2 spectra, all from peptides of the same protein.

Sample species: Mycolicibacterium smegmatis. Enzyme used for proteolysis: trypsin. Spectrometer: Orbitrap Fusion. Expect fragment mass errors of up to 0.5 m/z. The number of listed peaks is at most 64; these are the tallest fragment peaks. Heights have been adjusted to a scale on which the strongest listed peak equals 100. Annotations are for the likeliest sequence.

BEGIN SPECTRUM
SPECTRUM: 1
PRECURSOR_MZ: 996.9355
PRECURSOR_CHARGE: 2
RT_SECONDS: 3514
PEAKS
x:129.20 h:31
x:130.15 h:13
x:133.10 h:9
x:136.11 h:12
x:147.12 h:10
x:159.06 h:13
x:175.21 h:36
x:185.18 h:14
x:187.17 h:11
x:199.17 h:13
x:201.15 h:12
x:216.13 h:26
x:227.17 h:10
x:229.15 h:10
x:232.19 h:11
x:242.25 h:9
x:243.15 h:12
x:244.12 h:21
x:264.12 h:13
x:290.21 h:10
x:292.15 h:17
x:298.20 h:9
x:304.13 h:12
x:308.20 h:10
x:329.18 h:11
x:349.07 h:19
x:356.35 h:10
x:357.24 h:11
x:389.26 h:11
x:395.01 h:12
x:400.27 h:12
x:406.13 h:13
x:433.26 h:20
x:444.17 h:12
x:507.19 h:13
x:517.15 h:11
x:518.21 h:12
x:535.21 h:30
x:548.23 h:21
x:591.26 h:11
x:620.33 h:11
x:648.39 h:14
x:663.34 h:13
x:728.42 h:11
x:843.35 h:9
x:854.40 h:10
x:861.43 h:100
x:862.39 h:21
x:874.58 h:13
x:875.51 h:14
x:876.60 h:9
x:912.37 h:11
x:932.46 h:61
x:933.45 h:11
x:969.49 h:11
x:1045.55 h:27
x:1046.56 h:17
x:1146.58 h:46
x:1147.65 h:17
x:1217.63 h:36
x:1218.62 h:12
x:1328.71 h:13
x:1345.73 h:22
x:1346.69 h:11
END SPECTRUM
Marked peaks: 175.21 y1 +R; 304.13 y2 +E; 433.26 y3 +E; 548.23 y4 +D; 663.34 y5 +D; 861.43 y7 +PT; 932.46 y8 +A; 1045.55 y9 +L; 1146.58 y10 +T; 1217.63 y11 +A; 1345.73 y12 +Q; 292.15 b2 +C[Carbamidomethyl]M; 349.07 b3 +G; 406.13 b4 +G; 535.21 b5 +E; 648.39 b6 +I; 517.15 b5-18; 133.10 a1; 264.12 a2; 507.19 a5; 620.33 a6; 862.39 y7 iso1; 933.45 y8 iso1; 1046.56 y9 iso1; 1147.65 y10 iso1; 1218.62 y11 iso1; 1346.69 y12 iso1
First choice: C[Carbamidomethyl]MGGEIQATLAPTDDEER (high, 99%)

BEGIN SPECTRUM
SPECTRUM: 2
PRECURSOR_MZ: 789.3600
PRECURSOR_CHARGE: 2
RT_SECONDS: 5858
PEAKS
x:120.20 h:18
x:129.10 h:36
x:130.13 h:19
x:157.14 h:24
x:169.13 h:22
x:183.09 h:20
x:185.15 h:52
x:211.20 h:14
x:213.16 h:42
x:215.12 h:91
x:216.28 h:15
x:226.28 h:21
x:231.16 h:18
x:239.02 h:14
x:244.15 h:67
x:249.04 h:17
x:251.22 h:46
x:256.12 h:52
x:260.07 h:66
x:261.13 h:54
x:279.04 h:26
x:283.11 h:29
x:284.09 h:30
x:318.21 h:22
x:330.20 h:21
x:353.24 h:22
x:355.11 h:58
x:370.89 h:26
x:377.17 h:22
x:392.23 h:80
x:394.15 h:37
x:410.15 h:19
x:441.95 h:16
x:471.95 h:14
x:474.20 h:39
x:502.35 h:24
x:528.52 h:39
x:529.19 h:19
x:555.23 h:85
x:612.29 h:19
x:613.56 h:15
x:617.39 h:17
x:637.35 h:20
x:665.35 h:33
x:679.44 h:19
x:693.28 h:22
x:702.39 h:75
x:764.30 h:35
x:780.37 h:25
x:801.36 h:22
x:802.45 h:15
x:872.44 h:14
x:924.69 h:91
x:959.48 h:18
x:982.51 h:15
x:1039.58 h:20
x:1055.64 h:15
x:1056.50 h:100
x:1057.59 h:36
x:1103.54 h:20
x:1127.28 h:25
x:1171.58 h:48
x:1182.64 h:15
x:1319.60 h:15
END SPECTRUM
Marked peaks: 392.23 y3 +MNK; 555.23 y4 +Y; 702.39 y5 +F; 801.36 y6 +V; 872.44 y7 +A; 959.48 y8 +S; 1056.50 y9 +P; 1171.58 y10 +D; 129.10 b2 +GA; 260.07 b3 +M; 244.15 y2-17; 1039.58 y9-17; 780.37 precursor-18(2+); 120.20 Imm-F; 1057.59 y9 iso1
First choice: GAMFDPSAVFYMNK (high, 99%)

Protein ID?
Fructose-1,6-bisphosphatase (glpX, I7FJN7).

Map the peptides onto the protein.
GAMFDPSAVFYMNK (137-150), CMGGEIQATLAPTDDEER (251-268).

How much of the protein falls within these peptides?
A total of 32 of 361 residues (9%).